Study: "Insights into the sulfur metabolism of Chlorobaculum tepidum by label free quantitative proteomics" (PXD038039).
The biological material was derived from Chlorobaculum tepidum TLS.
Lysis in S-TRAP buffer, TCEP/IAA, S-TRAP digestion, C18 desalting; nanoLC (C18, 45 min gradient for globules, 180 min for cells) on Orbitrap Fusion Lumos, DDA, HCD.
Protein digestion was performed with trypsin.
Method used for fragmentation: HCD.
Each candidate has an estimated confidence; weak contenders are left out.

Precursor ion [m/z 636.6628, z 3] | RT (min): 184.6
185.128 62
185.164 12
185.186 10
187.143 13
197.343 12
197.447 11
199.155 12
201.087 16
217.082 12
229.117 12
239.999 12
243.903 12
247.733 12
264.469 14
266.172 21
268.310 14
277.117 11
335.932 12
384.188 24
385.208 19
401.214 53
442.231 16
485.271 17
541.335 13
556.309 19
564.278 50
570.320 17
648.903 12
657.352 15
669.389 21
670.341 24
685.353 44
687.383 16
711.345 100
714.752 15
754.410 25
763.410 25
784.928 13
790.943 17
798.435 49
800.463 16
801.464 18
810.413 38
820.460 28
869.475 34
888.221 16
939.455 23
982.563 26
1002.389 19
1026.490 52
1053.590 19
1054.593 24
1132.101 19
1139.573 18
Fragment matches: 711.345 -> y5+, 401.214 -> y3+, 1026.490 -> y8+, 564.278 -> y4+, 810.413 -> y6+, 384.188 -> y3-NH3+, 670.341 -> b7+, 939.455 -> y7+, 1139.573 -> y9+, 201.087 -> b2+
Best match: AEGDALLVLSEVFYPER
Confidence: firm
Modifications: none
Elemental formula: C87H134N20O28
Calculated monoisotopic mass: 1906.9676 Da
Precursor error: -0.6 ppm
Matched intensity: 32%
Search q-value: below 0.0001
Observed mass: 1906.967 Da
Stretches of unproven order: A1-E2, G3-L7, P15-R17